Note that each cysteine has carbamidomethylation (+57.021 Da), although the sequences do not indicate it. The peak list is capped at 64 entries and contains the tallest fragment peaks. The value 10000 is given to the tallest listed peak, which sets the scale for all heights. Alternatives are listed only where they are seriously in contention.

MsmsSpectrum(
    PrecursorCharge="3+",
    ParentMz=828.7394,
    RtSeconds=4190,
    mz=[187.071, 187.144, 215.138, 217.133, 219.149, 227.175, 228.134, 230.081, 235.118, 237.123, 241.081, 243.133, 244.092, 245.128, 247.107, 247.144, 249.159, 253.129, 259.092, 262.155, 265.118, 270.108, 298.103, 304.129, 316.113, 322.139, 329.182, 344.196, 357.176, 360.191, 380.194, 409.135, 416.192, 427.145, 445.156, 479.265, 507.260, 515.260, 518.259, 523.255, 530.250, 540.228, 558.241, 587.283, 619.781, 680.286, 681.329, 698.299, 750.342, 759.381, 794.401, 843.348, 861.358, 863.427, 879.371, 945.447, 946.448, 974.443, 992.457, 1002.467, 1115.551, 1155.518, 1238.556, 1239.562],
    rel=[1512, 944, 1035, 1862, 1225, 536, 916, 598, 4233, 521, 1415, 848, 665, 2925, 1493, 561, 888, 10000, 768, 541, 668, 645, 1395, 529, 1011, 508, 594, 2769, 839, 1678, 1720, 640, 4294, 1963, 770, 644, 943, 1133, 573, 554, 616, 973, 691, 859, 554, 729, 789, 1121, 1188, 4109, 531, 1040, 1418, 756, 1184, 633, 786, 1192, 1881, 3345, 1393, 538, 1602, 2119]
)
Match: EGEELGTYLYTILGGEPFVYPH (0.99)
Molecular formula: C117H166N24O36 | Theoretical neutral mass: 2483.1897 Da | Error: +2.7 ppm | Cleavages seen: 14 of 21 | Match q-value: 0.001 | From protein: Fe-S oxidoreductase (COPRO5265_1239, B5Y9U8) | Residues: 146-167 | Termini: one end was not made by the enzyme
Interpreted peaks:
187.071 → b2
187.144 → TI-CO internal
215.138 → TI internal
217.133 → PF-CO internal
219.149 → FV-CO internal
227.175 → IL internal
228.134 → LGG internal
235.118 → y2-H2O
237.123 → TY-CO internal
241.081 → EE-H2O internal
243.133 → EL internal
244.092 → GGE internal
245.128 → PF internal
247.107 → TY-H2O internal
247.144 → FV internal
253.129 → y2
259.092 → EE internal
265.118 → TY internal
298.103 → b3-H2O
304.129 → GTY-H2O internal
316.113 → b3
322.139 → GTY internal
344.196 → PFV internal
357.176 → LGGE internal
360.191 → VYP internal
380.194 → y6 2+
416.192 → y3
427.145 → b4-H2O
445.156 → b4
507.260 → PFVY internal
515.260 → y4
540.228 → b5-H2O
558.241 → b5
698.299 → b7-H2O
759.381 → y6
861.358 → b8-H2O
879.371 → b8
945.447 → y8
974.443 → b9-H2O
992.457 → b9
1002.467 → y9
1115.551 → y10
1155.518 → b10
1238.556 → b11-H2O
1239.562 → b11-H2O isotope

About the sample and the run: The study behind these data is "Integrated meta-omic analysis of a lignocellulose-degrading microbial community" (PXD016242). The protease here was trypsin. Instrument = Q Exactive; fragmentation = HCD.